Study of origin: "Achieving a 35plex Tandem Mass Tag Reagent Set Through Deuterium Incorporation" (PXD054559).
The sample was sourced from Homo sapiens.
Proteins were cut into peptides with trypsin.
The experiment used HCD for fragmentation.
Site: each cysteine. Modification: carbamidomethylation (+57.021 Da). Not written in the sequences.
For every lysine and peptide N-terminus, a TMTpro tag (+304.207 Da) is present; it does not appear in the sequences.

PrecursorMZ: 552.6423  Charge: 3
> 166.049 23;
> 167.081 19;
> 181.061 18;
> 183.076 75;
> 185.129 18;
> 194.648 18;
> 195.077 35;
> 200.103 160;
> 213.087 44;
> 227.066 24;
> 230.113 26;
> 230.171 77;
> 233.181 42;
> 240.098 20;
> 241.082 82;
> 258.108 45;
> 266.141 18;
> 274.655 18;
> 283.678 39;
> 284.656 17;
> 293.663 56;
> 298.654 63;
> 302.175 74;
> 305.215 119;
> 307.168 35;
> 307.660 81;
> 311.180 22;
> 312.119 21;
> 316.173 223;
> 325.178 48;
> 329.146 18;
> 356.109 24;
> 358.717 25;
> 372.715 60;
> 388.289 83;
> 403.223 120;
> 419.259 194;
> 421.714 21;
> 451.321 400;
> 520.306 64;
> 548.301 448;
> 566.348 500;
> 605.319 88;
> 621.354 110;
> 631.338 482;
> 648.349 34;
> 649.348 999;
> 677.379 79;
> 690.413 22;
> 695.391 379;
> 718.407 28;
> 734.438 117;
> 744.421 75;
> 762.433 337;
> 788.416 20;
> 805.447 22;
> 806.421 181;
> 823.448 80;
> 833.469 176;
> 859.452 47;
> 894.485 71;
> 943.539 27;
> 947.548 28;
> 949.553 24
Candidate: NETIAQEDK (99%)
Chemical formula: C58[13C]14H120N14[15N]4O25
Calculated monoisotopic mass: 1654.9023 Da
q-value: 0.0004
Protein: Nuclear pore complex protein Nup133 (NUP133, Q8WUM0)
Fragment matches:
| m/z | ion |
|---|---|
| 185.13 | IA internal |
| 200.10 | AQ internal |
| 230.11 | QE-CO internal |
| 240.10 | QE-H2O internal |
| 258.11 | QE internal |
| 283.68 | y2²⁺ |
| 305.22 | whole tag |
| 329.15 | AQE internal |
| 403.22 | y4-H2O²⁺ |
| 419.26 | b1 |
| 451.32 | y1 |
| 520.31 | a2 |
| 548.30 | b2 |
| 566.35 | y2 |
| 621.35 | a3 |
| 631.34 | b3-H2O |
| 649.35 | b3 |
| 677.38 | y3-H2O |
| 695.39 | y3 |
| 734.44 | a4 |
| 744.42 | b4-H2O |
| 762.43 | b4 |
| 806.42 | y4-NH3 |
| 823.45 | y4 |
| 833.47 | b5 |
| 894.49 | y5 |